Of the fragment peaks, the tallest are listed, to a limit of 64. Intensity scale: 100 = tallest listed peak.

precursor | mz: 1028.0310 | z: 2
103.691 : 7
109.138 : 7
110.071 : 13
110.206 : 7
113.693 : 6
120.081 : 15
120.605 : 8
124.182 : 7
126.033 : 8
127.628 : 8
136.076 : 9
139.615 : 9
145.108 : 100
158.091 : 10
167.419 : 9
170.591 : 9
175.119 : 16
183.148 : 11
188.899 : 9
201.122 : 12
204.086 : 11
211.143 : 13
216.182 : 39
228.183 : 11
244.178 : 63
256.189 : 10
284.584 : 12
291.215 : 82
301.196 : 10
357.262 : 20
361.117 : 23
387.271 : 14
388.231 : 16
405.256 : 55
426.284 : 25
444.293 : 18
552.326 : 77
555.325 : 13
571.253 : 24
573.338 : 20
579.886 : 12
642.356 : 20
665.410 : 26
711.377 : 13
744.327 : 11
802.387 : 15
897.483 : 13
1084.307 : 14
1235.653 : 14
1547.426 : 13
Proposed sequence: [+144.1021]-VLSEC[+57.0215]SPLMNDIFNK[+144.1021]
Chance of being right: 99%
Mass error: +2.6 ppm | Matched intensity: 69% | Protein: Coatomer subunit beta (Copb1, Q9JIF7) | Species: Mus musculus | Observed mass: 2054.047 Da | Order not fixed by the main ion series: C5-S6, P7-D11
Peak assignments:
* 120.081 = imm. F
* 145.108 = tag ion
* 183.148 = internal PL-CO
* 201.122 = internal LS
* 211.143 = internal PL
* 216.182 = a1
* 244.178 = b1
* 291.215 = y1
* 357.262 = b2
* 361.117 = internal MND
* 388.231 = y2-NH3
* 405.256 = y2
* 426.284 = b3-H2O
* 444.293 = b3
* 552.326 = y3
* 555.325 = b4-H2O
* 571.253 = internal PLMND
* 573.338 = b4
* 665.410 = y4
* 802.387 = b6-H2O
* 1235.653 = y9

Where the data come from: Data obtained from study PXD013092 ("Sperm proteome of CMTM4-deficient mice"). The origin of the sample is Mus musculus. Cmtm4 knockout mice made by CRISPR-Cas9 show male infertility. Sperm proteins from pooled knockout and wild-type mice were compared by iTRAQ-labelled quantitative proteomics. Enzymatic digestion was performed using trypsin. The instrument in this experiment was Q Exactive.